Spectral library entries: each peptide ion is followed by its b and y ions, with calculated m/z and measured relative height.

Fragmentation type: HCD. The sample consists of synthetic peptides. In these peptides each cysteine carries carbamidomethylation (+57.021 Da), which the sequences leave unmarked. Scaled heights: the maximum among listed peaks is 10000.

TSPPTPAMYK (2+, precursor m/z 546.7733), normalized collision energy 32
147.113 [834] (y1);
189.087 [648] (b2);
310.176 [223] (y2);
404.207 [897] (y7^2);
452.733 [10000] (y8^2);
609.307 [1049] (y5);
710.354 [425] (y6);
807.407 [2422] (y7);
904.460 [1328] (y8)

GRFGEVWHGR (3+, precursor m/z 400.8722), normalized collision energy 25
175.119 [964] (y1);
185.103 [3035] (y3^2);
214.130 [264] (b2);
232.140 [3645] (y2);
274.135 [337] (b5^2);
278.143 [2271] (y4^2);
323.669 [258] (b6^2);
327.677 [876] (y5^2);
361.198 [111] (b3);
369.199 [10000] (y3);
392.198 [103] (y6^2);
416.709 [403] (b7^2);
418.220 [481] (b4);
420.709 [365] (y7^2);
485.238 [436] (b8^2);
494.243 [493] (y8^2);
513.749 [56] (b9^2);
547.262 [7539] (b5);
555.279 [5029] (y4);
646.331 [6772] (b6);
654.347 [276] (y5);
783.390 [51] (y6);
832.410 [1542] (b7);
840.411 [80] (y7)

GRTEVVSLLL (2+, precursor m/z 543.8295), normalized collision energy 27
132.102 [801] (y1);
245.186 [1954] (y2);
321.682 [89] (b6^2);
358.270 [54] (y3);
365.198 [579] (b7^2);
421.740 [748] (b8^2);
444.220 [132] (b4);
445.302 [65] (y4);
478.282 [173] (b9^2);
543.289 [326] (b5);
544.370 [185] (y5);
642.357 [980] (b6);
729.389 [2554] (b7);
842.473 [10000] (b8);
873.529 [45] (y8);
955.557 [2148] (b9)

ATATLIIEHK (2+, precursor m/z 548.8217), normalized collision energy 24
147.113 [1437] (y1);
173.092 [4609] (b2);
244.129 [371] (b3);
284.172 [2015] (y2);
345.177 [2742] (b4);
376.737 [349] (y6^2);
413.214 [2242] (y3);
427.261 [2488] (y7^2);
458.261 [2128] (b5);
462.779 [9004] (y8^2);
513.303 [4827] (y9^2);
526.298 [6094] (y4);
571.345 [1654] (b6);
639.382 [10000] (y5);
752.466 [6143] (y6);
813.472 [339] (b8);
853.514 [6470] (y7);
924.551 [7612] (y8);
950.531 [942] (b9);
1025.599 [273] (y9)